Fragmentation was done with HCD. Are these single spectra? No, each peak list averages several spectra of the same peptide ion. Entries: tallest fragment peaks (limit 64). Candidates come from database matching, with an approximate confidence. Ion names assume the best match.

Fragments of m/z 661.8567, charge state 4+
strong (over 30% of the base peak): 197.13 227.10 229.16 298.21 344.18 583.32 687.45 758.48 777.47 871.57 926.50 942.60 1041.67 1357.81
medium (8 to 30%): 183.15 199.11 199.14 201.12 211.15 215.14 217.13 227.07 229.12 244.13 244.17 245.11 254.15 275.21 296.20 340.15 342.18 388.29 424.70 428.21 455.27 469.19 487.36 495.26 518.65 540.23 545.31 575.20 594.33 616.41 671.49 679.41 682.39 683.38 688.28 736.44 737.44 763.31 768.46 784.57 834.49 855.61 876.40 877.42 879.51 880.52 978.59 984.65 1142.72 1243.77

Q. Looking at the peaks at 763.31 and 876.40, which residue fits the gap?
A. Delta = 113.09; match: leucine or isoleucine (L/I) (residue mass 113.08).

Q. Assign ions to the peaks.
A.
ion	m/z
y2	275.21
y3	388.29
y4	487.36
y15^3	518.65
b3-18	575.20
y5	616.41
y13^2	679.41
y6	687.45
y7	758.48
b5	763.31
y15-18^2	768.46
y15^2	777.47
y16^2	834.49
y8	871.57
b6	876.40
y9	942.60
y10	1041.67
y11	1142.72
y12	1243.77
y13	1357.81

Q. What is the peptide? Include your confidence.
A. AC[Glutathione]IGIITNPVNTTVAIAAEVLKK (firm)

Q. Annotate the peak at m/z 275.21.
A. Peak at m/z 275.21, assigned y2: the last 2 residues (KK), charge 1+.